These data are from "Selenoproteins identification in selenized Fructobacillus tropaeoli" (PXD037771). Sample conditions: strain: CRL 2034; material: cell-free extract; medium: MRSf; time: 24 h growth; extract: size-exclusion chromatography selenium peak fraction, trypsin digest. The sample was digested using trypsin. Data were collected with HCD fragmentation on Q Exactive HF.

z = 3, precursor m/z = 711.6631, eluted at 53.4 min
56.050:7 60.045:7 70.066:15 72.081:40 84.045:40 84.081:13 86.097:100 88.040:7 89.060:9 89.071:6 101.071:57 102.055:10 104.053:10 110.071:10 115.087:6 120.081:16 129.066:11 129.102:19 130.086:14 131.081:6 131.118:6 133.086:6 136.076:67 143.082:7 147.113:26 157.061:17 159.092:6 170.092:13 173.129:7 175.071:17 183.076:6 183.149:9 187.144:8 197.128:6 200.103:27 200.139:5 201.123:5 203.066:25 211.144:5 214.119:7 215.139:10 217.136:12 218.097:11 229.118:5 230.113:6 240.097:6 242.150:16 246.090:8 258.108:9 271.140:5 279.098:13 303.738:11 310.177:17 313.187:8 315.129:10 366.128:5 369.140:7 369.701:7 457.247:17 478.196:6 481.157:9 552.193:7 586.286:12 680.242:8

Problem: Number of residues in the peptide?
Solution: Residues: 18.

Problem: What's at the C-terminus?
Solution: Lysine, i.e. K.

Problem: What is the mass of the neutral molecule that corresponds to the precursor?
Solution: 2131.967 Da; that is (m/z − 1.00728) times 3.

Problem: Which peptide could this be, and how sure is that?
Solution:
1. SDYDAQLQAAQEQVEFYK [99%]

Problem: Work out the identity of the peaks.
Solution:
| m/z | ion |
|---|---|
| 60.045 | a1 |
| 72.081 | immonium V |
| 84.045 | immonium E-H2O |
| 84.081 | immonium K-NH3 |
| 86.097 | immonium L/I |
| 88.040 | immonium D |
| 101.071 | immonium Q |
| 102.055 | immonium E |
| 115.087 | internal AA-CO |
| 120.081 | immonium F |
| 129.102 | y1-H2O |
| 130.086 | y1-NH3 |
| 136.076 | immonium Y |
| 143.082 | internal AA |
| 147.113 | y1 |
| 175.071 | a2 |
| 200.103 | internal AQ |
| 201.123 | internal VE-CO |
| 203.066 | b2 |
| 229.118 | internal VE |
| 230.113 | internal QE-CO |
| 240.097 | internal QE-H2O |
| 242.150 | internal QL |
| 258.108 | internal QE |
| 271.140 | internal QAA |
| 279.098 | internal DY |
| 310.177 | y2 |
| 313.187 | internal AQL |
| 315.129 | internal DAQ |
| 366.128 | b3 |
| 457.247 | y3 |
| 478.196 | internal YDAQ |
| 481.157 | b4 |
| 552.193 | b5 |
| 586.286 | y4 |

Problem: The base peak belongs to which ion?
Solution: What appears at m/z 86.097 is immonium L/I, namely the immonium ion of leucine or isoleucine.

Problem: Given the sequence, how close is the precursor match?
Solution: The theoretical m/z is 711.6639, which gives an error of -1.1 ppm.

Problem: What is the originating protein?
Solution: Contains DUF2130 domain (R53137_KAKDMLNK_00625, A0ABM9MSH3), residues 257 to 274 (shared; other genes: 1).